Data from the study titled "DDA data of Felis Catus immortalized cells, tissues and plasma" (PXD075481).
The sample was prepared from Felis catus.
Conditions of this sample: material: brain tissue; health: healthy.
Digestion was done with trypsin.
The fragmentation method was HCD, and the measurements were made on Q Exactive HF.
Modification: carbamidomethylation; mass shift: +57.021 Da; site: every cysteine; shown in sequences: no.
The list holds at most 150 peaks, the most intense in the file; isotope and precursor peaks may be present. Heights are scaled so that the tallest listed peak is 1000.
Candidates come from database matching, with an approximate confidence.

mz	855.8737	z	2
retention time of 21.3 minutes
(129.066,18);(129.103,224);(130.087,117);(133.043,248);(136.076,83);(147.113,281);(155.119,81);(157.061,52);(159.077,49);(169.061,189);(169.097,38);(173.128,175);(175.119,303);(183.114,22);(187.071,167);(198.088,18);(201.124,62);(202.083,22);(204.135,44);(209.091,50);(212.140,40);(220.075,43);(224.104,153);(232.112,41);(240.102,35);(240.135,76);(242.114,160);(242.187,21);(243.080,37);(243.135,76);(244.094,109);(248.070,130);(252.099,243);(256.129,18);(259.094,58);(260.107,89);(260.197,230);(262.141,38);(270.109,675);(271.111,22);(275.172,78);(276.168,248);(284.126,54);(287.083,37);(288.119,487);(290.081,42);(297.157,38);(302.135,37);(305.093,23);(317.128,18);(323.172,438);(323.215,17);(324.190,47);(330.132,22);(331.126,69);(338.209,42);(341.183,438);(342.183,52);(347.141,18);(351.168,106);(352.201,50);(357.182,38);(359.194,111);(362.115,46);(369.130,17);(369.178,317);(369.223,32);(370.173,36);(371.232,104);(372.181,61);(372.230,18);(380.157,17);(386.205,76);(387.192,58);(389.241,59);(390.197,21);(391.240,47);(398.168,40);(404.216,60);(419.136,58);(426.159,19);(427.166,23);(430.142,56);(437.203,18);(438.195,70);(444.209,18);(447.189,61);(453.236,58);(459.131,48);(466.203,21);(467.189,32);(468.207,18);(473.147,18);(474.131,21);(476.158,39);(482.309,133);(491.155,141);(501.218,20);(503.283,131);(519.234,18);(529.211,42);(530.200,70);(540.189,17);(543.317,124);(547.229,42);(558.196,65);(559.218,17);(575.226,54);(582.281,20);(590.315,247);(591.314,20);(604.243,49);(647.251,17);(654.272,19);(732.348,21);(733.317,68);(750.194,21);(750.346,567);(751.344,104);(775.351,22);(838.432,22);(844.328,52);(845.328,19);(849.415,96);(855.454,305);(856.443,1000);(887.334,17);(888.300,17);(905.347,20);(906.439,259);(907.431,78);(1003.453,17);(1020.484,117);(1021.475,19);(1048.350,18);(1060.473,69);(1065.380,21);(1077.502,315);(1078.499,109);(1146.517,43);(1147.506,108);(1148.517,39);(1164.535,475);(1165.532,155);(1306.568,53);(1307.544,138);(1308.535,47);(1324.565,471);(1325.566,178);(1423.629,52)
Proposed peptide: EGTVCSGNGVCSNELK [secure, 99%]
PTMs: only the fixed ones; Chemical formula: C66H111N21O28S2; Mass error: -1.2 ppm; Backbone bonds with an ion: 14 of 15; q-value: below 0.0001; Order not fixed by the main ion series: E1-G2
Peak labels: 270.109 is b3-H2O | 750.346 is y6 | 288.119 is b3 | 1164.535 is y11 | 1324.565 is y12 | 369.178 is b4-H2O | 1077.502 is y10 | 147.113 is y1 | 906.439 is y8 | 133.043 is imm(C(cam)) | 590.315 is y5 | 260.197 is y2 | 129.103 is y1-H2O | 169.061 is b2-H2O | 1325.566 is y12 iso1 | 173.128 is int TV-CO | 187.071 is b2 | 1165.532 is y11 iso1 | 491.155 is int CSNE | 1307.544 is y12-NH3 | 503.283 is y4 | 248.070 is int CS | 130.087 is y1-NH3 | 1020.484 is y9 | 359.194 is a4 | 1078.499 is y10 iso1 | 244.094 is int NE | 1147.506 is y11-NH3 | 751.344 is y6 iso1 | 371.232 is y3-H2O | 849.415 is y7 | 260.107 is int VC | 243.135 is int EL | 331.126 is int SNE | 1060.473 is y10-NH3 | 733.317 is y6-NH3 | 201.124 is int TV | 389.241 is y3 | 387.192 is b4 | 419.136 is int CSGN | 1423.629 is y13 | 844.328 is b9-H2O | 159.077 is a2 | 362.115 is int CSN | 1146.517 is y11-H2O | 220.075 is int CS-CO | 529.211 is b5-H2O | 232.112 is int VC-CO | 1148.517 is y11-NH3 iso1 | 287.083 is int CSG-H2O | 305.093 is int CSG | 183.114 is int TV-H2O | 271.111 is b3-H2O iso1 | 202.083 is int SN | 242.187 is y2-H2O | 591.314 is y5 iso1 | 845.328 is b9-H2O iso1 | 654.272 is y12-NH3(2+) | 347.141 is int VCS | 444.209 is int SNEL | 317.128 is int GVC | 1003.453 is y9-NH3